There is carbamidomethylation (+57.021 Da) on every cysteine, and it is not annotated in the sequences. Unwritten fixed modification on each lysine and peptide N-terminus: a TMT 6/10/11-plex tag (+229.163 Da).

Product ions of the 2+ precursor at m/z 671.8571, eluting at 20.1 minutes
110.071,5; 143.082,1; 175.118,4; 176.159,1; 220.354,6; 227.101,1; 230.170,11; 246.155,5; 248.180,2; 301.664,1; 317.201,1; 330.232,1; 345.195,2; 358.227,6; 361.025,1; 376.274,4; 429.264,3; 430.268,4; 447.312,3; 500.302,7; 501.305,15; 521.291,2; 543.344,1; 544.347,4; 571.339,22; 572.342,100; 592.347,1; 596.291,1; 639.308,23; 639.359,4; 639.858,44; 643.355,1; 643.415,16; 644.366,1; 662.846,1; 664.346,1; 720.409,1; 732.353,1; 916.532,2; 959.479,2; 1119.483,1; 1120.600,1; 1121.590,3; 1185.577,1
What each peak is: y1 +K (376.274), y2 +A (447.312), b1 +D (345.195), b3 +M(+15.99)F (639.308), a1 (317.201), prec-CH4SO^2+ (639.858), prec-H2O^2+ (662.846), cleaved tag (230.170)
Peptide call: DM(+15.99)FQEAK
Probability correct: 90%
Modified residues: oxidation on M2
Bonds covered: 4 of 6
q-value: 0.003
Residues the ladder does not order: M2-F3, Q4-E5

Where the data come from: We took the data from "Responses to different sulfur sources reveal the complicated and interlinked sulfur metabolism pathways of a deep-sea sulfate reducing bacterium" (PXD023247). In terms of species, the sample is from Oceanidesulfovibrio marinus. Recorded for this sample: run type: fraction series; strain: CS1; material: cells. Enzymatic digestion was performed using trypsin. Spectra were recorded on Q Exactive Plus using HCD fragmentation.